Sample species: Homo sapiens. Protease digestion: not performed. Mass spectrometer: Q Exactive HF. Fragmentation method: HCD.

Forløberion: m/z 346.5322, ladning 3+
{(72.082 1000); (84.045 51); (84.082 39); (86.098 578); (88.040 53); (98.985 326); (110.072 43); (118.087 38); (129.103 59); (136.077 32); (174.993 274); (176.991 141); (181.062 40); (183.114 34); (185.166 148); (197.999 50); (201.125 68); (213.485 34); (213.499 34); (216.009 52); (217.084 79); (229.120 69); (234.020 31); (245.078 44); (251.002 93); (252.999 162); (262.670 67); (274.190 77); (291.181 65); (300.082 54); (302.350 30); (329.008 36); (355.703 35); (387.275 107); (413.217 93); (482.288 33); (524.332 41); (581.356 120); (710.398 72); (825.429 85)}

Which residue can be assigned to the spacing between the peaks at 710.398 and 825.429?
Taking the difference yields 115.031, in agreement with aspartate (D), residue mass 115.027.

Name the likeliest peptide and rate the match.
VLDELGRHV - confident, 98%

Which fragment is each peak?
Imm-V = 72.082, Imm-E-H2O = 84.045, Imm-L/I = 86.098, Imm-D = 88.040, Imm-H = 110.072, y1 = 118.087, a2 = 185.166, internal-LD-CO = 201.125, internal-DE-CO = 217.084, internal-LD = 229.120, internal-DE = 245.078, y5^2 = 291.181, y6^2 = 355.703, y7^2 = 413.217, y5 = 581.356, y6 = 710.398, y7 = 825.429

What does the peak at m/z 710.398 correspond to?
It is y6 at m/z 710.398: the last 6 residues (ELGRHV), charge 1+.

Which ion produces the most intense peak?
The ion Imm-V accounts for m/z 72.082: the immonium ion of valine.